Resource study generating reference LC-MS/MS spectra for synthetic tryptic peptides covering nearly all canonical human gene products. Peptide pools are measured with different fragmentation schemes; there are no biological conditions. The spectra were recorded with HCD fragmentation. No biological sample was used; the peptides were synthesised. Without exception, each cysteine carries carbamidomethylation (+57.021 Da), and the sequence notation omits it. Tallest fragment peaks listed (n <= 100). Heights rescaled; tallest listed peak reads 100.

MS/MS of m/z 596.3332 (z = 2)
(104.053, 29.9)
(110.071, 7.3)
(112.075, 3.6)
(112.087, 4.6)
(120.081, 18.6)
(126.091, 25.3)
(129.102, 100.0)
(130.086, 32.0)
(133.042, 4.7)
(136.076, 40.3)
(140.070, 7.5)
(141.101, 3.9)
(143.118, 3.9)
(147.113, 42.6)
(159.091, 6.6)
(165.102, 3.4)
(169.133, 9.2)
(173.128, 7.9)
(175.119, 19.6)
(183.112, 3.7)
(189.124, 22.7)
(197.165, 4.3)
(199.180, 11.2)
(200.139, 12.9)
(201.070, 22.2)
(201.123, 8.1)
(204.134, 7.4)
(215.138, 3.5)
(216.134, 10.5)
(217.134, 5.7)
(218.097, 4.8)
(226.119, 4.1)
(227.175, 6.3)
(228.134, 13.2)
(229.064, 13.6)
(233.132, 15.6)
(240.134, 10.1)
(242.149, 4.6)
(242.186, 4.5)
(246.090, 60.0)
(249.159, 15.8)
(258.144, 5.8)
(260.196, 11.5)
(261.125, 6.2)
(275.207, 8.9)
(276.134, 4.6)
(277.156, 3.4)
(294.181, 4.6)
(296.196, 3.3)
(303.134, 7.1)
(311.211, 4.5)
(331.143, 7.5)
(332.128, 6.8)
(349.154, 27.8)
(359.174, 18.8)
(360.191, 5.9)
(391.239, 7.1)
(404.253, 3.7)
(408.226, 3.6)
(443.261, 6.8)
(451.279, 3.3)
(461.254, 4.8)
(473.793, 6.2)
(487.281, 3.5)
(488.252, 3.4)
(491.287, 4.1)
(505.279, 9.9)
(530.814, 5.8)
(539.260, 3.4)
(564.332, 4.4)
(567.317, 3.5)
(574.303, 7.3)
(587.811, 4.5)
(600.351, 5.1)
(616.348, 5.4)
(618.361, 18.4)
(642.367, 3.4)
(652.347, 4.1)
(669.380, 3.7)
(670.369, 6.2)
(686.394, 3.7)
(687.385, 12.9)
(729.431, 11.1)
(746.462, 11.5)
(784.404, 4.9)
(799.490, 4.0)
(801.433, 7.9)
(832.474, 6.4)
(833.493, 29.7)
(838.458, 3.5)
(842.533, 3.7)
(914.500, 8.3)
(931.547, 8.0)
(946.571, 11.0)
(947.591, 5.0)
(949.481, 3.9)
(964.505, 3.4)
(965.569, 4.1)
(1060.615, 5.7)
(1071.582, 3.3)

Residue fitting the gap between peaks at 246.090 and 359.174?
With a residue mass of 113.084, leucine or isoleucine (L/I) matches the gap of 113.084.

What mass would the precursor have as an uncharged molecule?
That works out to 1190.652 Da: (m/z − 1.00728) × 2.

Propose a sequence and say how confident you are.
#1 MNLSKLNMLK: 0.99

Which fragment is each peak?
147.113 (y1), 260.196 (y2), 391.239 (y3), 505.279 (y4), 618.361 (y5), 746.462 (y6), 833.493 (y7), 946.571 (y8), 473.793 (y8(2+)), 1060.615 (y9), 530.814 (y9(2+)), 246.090 (b2), 359.174 (b3), 574.303 (b5), 687.385 (b6), 801.433 (b7), 129.102 (y1-H2O), 130.086 (y1-NH3), 242.186 (y2-H2O), 488.252 (y4-NH3), 729.431 (y6-NH3), 229.064 (b2-NH3), 669.380 (b6-H2O), 670.369 (b6-NH3), 784.404 (b7-NH3), 218.097 (a2), 587.811 (prec-NH3(2+)), 443.261 (NLSK internal), 104.053 (immonium M)

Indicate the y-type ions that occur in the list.
y1, y2, y3, y4, y5, y6, y7, y8 and y9.

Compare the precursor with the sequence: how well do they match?
The error is +0.3 ppm relative to the theoretical m/z of 596.3330.

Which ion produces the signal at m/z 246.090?
The peak at m/z 246.090 belongs to b2, i.e. the first 2 residues (MN), charge 1+.

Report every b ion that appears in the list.
b2, b3, b5, b6 and b7.